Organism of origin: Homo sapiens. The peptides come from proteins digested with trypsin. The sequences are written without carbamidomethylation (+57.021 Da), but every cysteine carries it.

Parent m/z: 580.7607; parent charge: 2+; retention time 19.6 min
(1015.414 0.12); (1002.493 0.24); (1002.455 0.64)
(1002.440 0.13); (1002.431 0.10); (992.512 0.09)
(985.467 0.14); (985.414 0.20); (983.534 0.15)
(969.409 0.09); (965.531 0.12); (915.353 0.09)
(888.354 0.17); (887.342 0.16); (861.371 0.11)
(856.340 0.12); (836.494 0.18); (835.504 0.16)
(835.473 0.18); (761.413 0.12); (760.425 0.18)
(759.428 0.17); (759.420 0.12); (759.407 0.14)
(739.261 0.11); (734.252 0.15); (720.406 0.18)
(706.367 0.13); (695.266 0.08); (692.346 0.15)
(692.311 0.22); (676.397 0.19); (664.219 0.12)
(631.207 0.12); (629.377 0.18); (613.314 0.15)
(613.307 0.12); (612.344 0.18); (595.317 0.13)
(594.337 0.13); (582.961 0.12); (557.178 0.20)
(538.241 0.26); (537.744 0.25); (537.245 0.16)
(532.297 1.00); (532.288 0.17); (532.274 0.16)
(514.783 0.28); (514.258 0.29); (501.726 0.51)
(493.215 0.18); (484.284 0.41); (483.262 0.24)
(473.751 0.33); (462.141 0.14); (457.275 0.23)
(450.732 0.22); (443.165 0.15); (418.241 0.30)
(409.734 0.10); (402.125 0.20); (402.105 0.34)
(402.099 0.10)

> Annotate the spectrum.
mz,ion
484.284,y4
612.344,y5
759.420,y6
1002.440,y7
501.726,y7++
537.245,y8++
402.105,b3
915.353,b7
594.337,y5-H2O
595.317,y5-NH3
985.414,y7-NH3
493.215,y7-NH3++
887.342,a7
462.141,int(AY(ph)F)

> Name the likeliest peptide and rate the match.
{"SAY(ph)FQTHVK": "very strong"}